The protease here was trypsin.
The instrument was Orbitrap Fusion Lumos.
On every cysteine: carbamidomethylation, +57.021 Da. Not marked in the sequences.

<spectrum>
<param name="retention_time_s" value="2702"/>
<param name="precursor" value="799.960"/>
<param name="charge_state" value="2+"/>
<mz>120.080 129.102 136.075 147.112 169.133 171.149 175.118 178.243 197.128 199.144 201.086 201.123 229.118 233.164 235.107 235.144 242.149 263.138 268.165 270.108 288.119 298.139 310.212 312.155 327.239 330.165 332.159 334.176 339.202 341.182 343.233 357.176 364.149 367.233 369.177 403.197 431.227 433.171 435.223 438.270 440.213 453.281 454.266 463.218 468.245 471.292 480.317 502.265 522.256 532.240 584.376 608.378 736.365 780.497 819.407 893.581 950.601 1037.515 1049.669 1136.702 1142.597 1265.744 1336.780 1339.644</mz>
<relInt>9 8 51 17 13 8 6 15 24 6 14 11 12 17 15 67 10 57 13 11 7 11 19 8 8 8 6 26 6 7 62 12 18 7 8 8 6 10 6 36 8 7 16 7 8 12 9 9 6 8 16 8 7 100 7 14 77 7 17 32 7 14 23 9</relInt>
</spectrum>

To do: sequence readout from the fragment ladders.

From precursor m/z 799.960 and charge 2+, the neutral mass comes to 1597.905 Da.

y ions: C-terminus first, starting mass water plus a proton (19.018):
y1 147.112: +128.094 = K
y3 343.233: +196.121 = a gap that could be P + V
y4 471.292: +128.059 = Q
y5 584.376: +113.084 = L/I
y7 780.497: +196.121 = a gap that could be P + V
y8 893.581: +113.084 = L/I
y9 950.601: +57.020 = G
y10 1049.669: +99.068 = V
y11 1136.702: +87.033 = S
y12 1265.744: +129.042 = E
y13 1336.780: +71.036 = A
Taking the last y ion from MH+ leaves 262.13 = a gap that could be V + Y

From a start of one proton (1.007), the b ions read from the N-terminal end:
b2 263.138: +262.131 = a gap that could be V + Y
b3 334.176: +71.038 = A
b4 463.218: +129.042 = E

So far the sequence reads [gap 262.131]AESVGL[gap 196.121]LQ[gap 196.121]K, with masses in place of the unread parts. L is written for L/I.

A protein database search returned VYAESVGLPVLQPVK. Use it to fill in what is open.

VY weighs 262.132, for the gap of 262.131.
PV weighs 196.121, for the gap of 196.121.
PV weighs 196.121, for the gap of 196.121.
The peptide's calculated mass is 1597.908 Da.

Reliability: confident, 99%
Interpreted peaks:
| m/z | ion |
|---|---|
| 129.102 | y1-H2O |
| 136.075 | Y immonium |
| 147.112 | y1 |
| 169.133 | PV-CO internal |
| 197.128 | PV internal |
| 201.086 | AE internal |
| 235.107 | YA internal |
| 235.144 | a2 |
| 242.149 | LQ internal |
| 263.138 | b2 |
| 268.165 | GLP internal |
| 270.108 | AES-H2O internal |
| 288.119 | AES internal |
| 310.212 | LPV internal |
| 334.176 | b3 |
| 339.202 | LQP internal |
| 343.233 | y3 |
| 364.149 | YAE internal |
| 367.233 | VGLP internal |
| 435.223 | a4 |
| 438.270 | PVLQ internal |
| 453.281 | y4-H2O |
| 454.266 | y4-NH3 |
| 463.218 | b4 |
| 471.292 | y4 |
| 532.240 | b5-H2O |
| 584.376 | y5 |
| 780.497 | y7 |
| 893.581 | y8 |
| 950.601 | y9 |
| 1049.669 | y10 |
| 1136.702 | y11 |
| 1265.744 | y12 |
| 1336.780 | y13 |